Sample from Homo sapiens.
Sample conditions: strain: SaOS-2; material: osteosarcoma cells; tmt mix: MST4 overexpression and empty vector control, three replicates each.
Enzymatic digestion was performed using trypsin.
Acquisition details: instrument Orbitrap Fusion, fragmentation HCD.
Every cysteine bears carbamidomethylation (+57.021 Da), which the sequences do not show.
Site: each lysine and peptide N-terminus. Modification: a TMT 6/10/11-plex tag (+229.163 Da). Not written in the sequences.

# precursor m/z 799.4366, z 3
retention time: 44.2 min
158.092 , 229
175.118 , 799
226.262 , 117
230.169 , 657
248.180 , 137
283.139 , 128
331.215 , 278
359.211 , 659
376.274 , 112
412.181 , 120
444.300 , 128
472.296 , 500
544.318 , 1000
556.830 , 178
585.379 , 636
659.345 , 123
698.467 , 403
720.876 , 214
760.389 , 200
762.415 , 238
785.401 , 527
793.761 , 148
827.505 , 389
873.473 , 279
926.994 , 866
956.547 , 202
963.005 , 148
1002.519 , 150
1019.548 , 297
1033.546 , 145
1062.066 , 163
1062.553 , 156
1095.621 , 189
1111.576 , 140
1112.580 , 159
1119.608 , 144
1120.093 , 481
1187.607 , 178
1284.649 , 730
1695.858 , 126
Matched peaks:
158.092 → y1-NH3+
175.118 → y1+
230.169 → tag ion
283.139 → PGQ internal
359.211 → b1+
412.181 → PGQE internal
444.300 → a2+
472.296 → b2+
544.318 → y5+
556.830 → b7++
585.379 → b3+
659.345 → y6+
698.467 → b4+
720.876 → y13++
760.389 → y7+
762.415 → b11++
785.401 → y14++
793.761 → parent-NH3+++
827.505 → b5+
873.473 → y8+
926.994 → b14++
956.547 → b6+
963.005 → y17++
1002.519 → y9+
1019.548 → y18++
1033.546 → b16++
1062.066 → b17++
1095.621 → b7-NH3+
1187.607 → y11+
1284.649 → y12+
Best match: EIIIEERPGQELTDVNGVR
How sure: 99%
Modified residues: only the fixed ones; Molecular formula: C100[13C]4H175N28[15N]O35; Monoisotopic mass: 2395.2910 Da; Mass error: -1.3 ppm; Explained intensity: 85%; Bonds covered: 16 of 18; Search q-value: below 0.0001; Protein match: Methylthioribose-1-phosphate isomerase (MRI1, Q9BV20); Organism: Homo sapiens; Precursor neutral mass: 2395.288 Da